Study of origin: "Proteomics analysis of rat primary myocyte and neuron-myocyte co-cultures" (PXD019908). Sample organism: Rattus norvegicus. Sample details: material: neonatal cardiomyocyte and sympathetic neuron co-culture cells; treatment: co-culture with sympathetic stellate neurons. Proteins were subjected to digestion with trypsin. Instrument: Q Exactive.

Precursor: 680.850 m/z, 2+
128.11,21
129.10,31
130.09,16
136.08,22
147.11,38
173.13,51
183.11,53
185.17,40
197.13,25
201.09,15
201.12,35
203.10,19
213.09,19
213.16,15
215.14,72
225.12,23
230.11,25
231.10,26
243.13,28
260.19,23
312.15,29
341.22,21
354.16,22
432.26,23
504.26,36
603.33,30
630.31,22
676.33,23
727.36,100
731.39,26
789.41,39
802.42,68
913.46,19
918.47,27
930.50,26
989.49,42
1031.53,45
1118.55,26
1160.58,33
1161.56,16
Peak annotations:
147.11  y1
260.19  y2
504.26  y4
603.33  y5
731.39  y6
802.42  y7
930.50  y8
1031.53  y9
1160.58  y10
201.12  b2
630.31  b6
129.10  y1-H2O
130.09  y1-NH3
913.46  y8-NH3
183.11  b2-H2O
312.15  b3-H2O
173.13  a2
203.10  internal-TE-CO
213.09  internal-TE-H2O
215.14  internal-EL-CO
225.12  internal-EL-H2O
230.11  internal-TQ
231.10  internal-TE
243.13  internal-EL
Leading candidate: VTETQAQVDELK [99%]
Molecular formula: C57H97N15O23 | Intensity explained: 62% | Bonds covered: 9 of 11 | Neutral mass: 1359.685 Da